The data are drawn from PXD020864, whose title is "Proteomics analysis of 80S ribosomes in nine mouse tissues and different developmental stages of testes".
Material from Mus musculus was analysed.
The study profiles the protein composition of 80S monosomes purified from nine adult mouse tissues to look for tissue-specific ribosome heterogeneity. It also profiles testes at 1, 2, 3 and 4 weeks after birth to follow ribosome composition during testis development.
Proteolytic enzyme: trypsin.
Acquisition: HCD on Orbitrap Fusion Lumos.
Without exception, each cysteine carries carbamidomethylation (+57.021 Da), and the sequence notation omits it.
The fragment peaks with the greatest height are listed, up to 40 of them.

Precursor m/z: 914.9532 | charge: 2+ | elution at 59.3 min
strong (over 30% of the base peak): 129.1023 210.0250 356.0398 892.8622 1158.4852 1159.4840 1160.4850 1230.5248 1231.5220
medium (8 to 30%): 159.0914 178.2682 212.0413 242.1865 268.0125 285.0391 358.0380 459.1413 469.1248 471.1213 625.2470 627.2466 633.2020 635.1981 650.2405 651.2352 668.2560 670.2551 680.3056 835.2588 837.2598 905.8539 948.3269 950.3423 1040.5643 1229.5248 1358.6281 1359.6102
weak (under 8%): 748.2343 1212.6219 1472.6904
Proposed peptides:
1. TEWEAATPAVAETPDIK (confidence 0.60)
Assignments:
y10 1040.5643
y1-H2O 129.1023
y2-H2O 242.1865
W immonium 159.0914